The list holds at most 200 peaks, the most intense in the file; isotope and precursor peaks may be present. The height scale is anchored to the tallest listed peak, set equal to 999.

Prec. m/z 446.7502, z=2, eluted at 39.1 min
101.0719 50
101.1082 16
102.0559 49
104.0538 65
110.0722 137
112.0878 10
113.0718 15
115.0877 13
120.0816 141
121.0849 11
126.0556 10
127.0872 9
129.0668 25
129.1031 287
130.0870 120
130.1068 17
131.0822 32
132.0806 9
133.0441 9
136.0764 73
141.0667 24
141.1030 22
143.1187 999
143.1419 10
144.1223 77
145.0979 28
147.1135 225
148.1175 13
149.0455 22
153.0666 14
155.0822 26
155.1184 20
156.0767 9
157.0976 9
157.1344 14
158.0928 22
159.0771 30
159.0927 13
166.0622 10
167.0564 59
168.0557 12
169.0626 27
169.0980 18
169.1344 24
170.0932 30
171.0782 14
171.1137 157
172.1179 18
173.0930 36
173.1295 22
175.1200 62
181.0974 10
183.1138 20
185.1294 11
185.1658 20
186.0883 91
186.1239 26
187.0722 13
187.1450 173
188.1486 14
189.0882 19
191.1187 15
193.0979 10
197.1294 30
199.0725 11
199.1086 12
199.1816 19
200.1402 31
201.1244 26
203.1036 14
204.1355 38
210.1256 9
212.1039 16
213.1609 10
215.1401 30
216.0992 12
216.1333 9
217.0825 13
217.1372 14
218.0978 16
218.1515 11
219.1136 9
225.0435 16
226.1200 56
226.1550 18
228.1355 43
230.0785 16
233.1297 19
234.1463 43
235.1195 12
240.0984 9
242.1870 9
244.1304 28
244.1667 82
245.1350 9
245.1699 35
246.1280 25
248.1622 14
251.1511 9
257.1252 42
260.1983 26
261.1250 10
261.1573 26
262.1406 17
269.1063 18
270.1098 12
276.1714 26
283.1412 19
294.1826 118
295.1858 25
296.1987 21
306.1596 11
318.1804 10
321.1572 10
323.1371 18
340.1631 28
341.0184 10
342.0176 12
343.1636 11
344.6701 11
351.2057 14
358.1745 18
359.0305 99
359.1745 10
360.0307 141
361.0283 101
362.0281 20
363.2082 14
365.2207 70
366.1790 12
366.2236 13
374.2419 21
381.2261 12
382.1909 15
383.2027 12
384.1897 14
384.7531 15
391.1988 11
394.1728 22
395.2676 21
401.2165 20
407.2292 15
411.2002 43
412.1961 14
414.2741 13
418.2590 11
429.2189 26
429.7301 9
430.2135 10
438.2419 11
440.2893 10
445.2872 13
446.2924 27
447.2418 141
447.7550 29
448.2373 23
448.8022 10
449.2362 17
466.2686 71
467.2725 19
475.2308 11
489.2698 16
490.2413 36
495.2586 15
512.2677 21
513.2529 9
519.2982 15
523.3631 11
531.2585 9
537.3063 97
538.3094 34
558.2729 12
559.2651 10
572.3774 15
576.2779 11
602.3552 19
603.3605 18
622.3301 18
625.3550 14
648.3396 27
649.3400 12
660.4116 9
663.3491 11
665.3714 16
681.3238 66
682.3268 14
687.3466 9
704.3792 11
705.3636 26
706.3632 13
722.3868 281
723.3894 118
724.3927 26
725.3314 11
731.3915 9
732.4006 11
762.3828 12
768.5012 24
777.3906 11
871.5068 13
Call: GIGQATAFK
ID confidence: firm, 99%
Competing matches: nothing close
Mods: none
Elemental formula: C40H65N11O12
Precursor mass error: +5.0 ppm
Matched intensity: 51%
Bonds covered: 7 of 8
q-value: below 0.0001
Taxon: Candida albicans
Observed mass: 891.486 Da
Order not fixed by the main ion series: G1-I2
Matched peaks: 101.0719 is imm Q, 101.1082 is imm K, 120.0816 is imm F, 121.0849 is imm F 13C, 129.1031 is y1-18, 130.0870 is y1-17, 130.1068 is y1-18 13C, 143.1187 is a2, 144.1223 is a2 13C, 145.0979 is int AT-28, 147.1135 is y1, 148.1175 is y1 13C, 155.0822 is int AT-18, 158.0928 is int GQ-28, 171.1137 is b2, 172.1179 is b2 13C, 173.0930 is int AT, 186.0883 is int GQ, 191.1187 is int AF-28, 200.1402 is a3, 210.1256 is b3-18, 219.1136 is int AF, 226.1200 is int ATA-18, 228.1355 is b3, 244.1304 is int ATA, 245.1350 is int ATA 13C, 257.1252 is int GQA, 276.1714 is y2-18, 294.1826 is y2, 295.1858 is y2 13C, 358.1745 is int GQAT, 365.2207 is y3, 366.2236 is y3 13C, 391.1988 is int ATAF, 438.2419 is parent-17^2, 466.2686 is y4, 467.2725 is y4 13C, 519.2982 is y5-18, 537.3063 is y5, 538.3094 is y5 13C, 648.3396 is y6-17, 649.3400 is y6-17 13C, 665.3714 is y6, 704.3792 is y7-18, 705.3636 is y7-17, 706.3632 is y7-17 13C, 722.3868 is y7, 723.3894 is y7 13C, 724.3927 is y7 13C2

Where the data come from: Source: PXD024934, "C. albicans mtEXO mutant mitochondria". The sample originates from Candida albicans. The sample: material: isolated mitochondria; extract: FASP trypsin digest. Proteins were subjected to digestion with trypsin. Acquisition details: instrument LTQ Orbitrap Elite, fragmentation HCD.